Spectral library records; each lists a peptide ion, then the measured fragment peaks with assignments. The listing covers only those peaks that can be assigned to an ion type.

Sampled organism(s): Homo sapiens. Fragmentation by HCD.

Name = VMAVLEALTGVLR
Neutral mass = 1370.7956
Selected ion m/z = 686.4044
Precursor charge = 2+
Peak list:
143.12(4) AV-CO internal
171.11(7) AV internal
203.09(9) MA internal
203.12(54) a2
231.12(62) b2
288.20(4) y2
302.15(91) b3
373.23(17) a4
401.22(17) b4
444.29(25) y4
545.34(25) y5
658.42(36) y6
729.46(48) y7
858.50(85) y8
971.59(100) y9
1070.65(23) y10
1141.68(46) y11
Estimated probability: 0.99